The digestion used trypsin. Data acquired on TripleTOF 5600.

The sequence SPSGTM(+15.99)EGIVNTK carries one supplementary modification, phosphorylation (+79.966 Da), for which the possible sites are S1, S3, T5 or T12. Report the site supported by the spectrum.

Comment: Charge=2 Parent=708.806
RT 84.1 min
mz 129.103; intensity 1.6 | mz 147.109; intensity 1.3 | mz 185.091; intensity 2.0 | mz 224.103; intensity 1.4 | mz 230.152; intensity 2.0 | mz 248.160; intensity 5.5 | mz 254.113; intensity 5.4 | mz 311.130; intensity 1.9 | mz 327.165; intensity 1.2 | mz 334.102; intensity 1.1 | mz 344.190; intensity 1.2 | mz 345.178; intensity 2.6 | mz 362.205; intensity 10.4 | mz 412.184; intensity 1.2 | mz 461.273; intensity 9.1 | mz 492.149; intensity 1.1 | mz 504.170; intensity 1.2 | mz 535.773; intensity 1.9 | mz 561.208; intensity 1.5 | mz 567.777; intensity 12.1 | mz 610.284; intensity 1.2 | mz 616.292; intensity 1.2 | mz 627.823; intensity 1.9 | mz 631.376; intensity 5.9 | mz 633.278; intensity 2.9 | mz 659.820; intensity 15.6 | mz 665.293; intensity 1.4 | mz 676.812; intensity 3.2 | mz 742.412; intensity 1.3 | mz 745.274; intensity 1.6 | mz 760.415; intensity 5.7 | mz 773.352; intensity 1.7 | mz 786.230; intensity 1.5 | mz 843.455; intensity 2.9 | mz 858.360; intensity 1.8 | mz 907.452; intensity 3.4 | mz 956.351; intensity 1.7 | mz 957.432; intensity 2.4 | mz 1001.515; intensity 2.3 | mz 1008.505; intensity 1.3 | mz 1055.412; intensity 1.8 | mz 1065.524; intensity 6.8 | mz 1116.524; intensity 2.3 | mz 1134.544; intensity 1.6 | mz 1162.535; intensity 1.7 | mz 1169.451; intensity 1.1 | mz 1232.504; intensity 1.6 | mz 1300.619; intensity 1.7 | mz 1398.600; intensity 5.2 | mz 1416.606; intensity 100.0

Position of the modification: S3. Written out: SPS(+79.97)GTM(+15.99)EGIVNTK. When tested against b2 at 185.091, y12++ at 665.293 and y11 at 1232.504, the placement at S3 holds and the placement at S1 does not. Take y9 at 1008.505 and y10 at 1065.524: this evidence fits S3 and not T5. S3, not T12, is consistent with y3 at 362.205, y4 at 461.273 and y10 at 1065.524.

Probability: 99%
Peak assignments:
- 129.103: y1-H2O
- 185.091: b2
- 230.152: y2-H2O
- 248.160: y2
- 254.113: b3-H3PO4
- 311.130: b4-H3PO4
- 344.190: y3-H2O
- 345.178: y3-NH3
- 362.205: y3
- 412.184: b5-H3PO4
- 461.273: y4
- 492.149: b5-H2O
- 567.777: y11-H3PO4++
- 616.292: y12-H3PO4++
- 631.376: y6
- 659.820: prec-H3PO4++
- 665.293: y12++
- 742.412: y7-H2O
- 745.274: b8-H3PO4
- 760.415: y7
- 786.230: b7
- 843.455: y8-CH4SO
- 858.360: b9-H3PO4
- 907.452: y8
- 956.351: b9
- 957.432: b10-H3PO4
- 1008.505: y9
- 1055.412: b10
- 1065.524: y10
- 1134.544: y11-H3PO4
- 1169.451: b11
- 1232.504: y11
- 1416.606: prec